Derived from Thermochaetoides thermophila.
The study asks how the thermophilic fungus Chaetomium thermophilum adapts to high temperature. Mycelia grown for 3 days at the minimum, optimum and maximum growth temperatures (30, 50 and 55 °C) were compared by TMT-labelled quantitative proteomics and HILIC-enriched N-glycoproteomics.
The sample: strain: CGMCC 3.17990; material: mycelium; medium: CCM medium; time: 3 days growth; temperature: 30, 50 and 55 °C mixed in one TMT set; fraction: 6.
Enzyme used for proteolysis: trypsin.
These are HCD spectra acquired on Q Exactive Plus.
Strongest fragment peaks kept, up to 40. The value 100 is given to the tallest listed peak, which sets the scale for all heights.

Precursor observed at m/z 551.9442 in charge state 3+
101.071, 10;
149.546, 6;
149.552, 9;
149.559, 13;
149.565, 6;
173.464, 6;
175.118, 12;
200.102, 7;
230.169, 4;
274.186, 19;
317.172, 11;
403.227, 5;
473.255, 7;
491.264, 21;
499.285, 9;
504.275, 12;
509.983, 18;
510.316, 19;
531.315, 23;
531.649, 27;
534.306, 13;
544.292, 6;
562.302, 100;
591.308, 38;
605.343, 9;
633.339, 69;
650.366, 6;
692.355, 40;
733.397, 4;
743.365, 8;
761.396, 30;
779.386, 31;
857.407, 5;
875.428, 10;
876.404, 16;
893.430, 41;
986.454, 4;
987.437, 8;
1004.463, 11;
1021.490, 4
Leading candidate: [TMT6plex]-SSSAAQNSTSTEVR
Confidence: almost certain, 99%
Modified residues: a TMT 6/10/11-plex tag on the N-terminus | Chemical formula: C62[13C]4H113N20[15N]O28 | Theoretical neutral mass: 1652.8168 Da | Mass error: -3.7 ppm | Matched intensity: 73% | Cleavages seen: 11 of 13 | Source protein: Acetolactate synthase (CTHT_0031330, G0S4K5) | Position in protein: 46-59 | Organism: Chaetomium thermophilum
Labelled peaks:
* 101.071 = imm Q
* 175.118 = y1
* 200.102 = int. AQ
* 230.169 = tag ion
* 274.186 = y2
* 403.227 = y3
* 473.255 = b3-H2O
* 491.264 = b3
* 504.275 = y4
* 534.306 = a4
* 544.292 = b4-H2O
* 562.302 = b4
* 591.308 = y5
* 605.343 = a5
* 633.339 = b5
* 692.355 = y6
* 733.397 = a6
* 761.396 = b6
* 779.386 = y7
* 876.404 = y8-NH3
* 893.430 = y8
* 1004.463 = y9-NH3
* 1021.490 = y9